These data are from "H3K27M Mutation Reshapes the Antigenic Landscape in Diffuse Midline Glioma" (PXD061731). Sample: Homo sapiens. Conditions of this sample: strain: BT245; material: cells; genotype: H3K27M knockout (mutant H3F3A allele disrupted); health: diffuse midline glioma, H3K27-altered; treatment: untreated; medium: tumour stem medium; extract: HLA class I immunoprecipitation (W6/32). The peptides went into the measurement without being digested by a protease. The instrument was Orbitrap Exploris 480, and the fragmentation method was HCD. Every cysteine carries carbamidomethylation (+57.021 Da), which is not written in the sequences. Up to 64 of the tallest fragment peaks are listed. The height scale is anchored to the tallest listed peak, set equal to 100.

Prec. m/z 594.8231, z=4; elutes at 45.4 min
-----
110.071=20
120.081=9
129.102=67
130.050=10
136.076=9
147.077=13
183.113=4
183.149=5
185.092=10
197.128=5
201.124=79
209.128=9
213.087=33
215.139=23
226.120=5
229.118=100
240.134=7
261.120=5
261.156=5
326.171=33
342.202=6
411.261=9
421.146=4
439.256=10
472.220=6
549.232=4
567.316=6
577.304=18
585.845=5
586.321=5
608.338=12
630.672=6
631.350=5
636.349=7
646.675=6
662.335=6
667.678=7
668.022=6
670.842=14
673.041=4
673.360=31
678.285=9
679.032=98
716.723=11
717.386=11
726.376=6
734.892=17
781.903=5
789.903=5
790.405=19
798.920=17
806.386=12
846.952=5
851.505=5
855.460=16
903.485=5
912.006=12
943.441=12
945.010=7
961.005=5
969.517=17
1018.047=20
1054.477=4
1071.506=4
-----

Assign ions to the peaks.
147.077  y1
261.120  y2
421.146  y3
678.285  y5
806.386  y6
943.441  y7
472.220  y7²⁺
1071.506  y8
670.842  y11²⁺
734.892  y12²⁺
798.920  y13²⁺
855.460  y14²⁺
912.006  y15²⁺
608.338  y15³⁺
969.517  y16²⁺
646.675  y16³⁺
1018.047  y17²⁺
679.032  y17³⁺
716.723  y18³⁺
229.118  b2
342.202  b3
439.256  b4
130.050  y1-NH3
1054.477  y8-NH3
662.335  y11-NH3²⁺
726.376  y12-NH3²⁺
789.903  y13-H2O²⁺
790.405  y13-NH3²⁺
846.952  y14-NH3²⁺
903.485  y15-NH3²⁺
961.005  y16-NH3²⁺
201.124  a2
411.261  a4
185.092  int(PD-CO)
213.087  int(PD)
326.171  int(IPD)
567.316  int(PDLIQ)
110.071  immonium H

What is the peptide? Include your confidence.
VEIPDLIQKGVIQHKEKCNQ, probability 0.99

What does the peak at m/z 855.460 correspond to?
The m/z 855.460 peak is y14²⁺, meaning the last 14 residues (IQKGVIQHKEKCNQ), charge 2+.

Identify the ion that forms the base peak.
m/z 229.118 represents b2, namely the first 2 residues (VE), charge 1+.